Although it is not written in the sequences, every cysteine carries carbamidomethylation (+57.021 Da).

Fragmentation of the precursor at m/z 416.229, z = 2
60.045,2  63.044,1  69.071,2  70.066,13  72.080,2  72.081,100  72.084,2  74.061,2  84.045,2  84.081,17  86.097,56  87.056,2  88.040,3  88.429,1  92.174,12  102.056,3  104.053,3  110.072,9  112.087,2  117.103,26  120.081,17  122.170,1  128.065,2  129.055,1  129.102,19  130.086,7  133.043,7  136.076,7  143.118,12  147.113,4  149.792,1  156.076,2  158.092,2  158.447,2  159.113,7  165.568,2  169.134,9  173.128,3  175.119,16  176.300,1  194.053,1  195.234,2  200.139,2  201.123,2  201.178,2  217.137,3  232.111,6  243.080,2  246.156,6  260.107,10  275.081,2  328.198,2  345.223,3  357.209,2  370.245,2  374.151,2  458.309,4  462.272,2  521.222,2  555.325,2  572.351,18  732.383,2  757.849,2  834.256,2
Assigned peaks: y(1) +R = 175.119, y(2) +A = 246.156, y(3) +V = 345.223, y(4) +L = 458.309, y(5) +N = 572.351, y(6) +C = 732.383, b(2) +VC = 260.107, b(3) +N = 374.151, y(1)-NH3 = 158.092, y(3)-NH3 = 328.198, y(5)-NH3 = 555.325, a(2) = 232.111, CN internal = 275.081, imm V = 72.081, imm L/I = 86.097, imm N = 87.056, imm R-NH3 = 112.087, imm C(cam) = 133.043
First choice: VCNLVAR, probability 0.99
Modified residues: only the fixed ones | Chemical formula: C34H62N12O10S | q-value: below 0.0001 | Order not shown by the fragments: none

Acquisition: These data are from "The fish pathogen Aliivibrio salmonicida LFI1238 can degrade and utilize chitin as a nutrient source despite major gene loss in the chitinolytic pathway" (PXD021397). The sample is from Aliivibrio salmonicida LFI1238. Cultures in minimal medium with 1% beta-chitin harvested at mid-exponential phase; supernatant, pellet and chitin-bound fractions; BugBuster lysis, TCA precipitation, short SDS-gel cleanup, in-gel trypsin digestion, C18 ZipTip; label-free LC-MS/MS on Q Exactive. The peptides come from proteins digested with trypsin. Peptides were fragmented with HCD and the spectra were recorded on Q Exactive.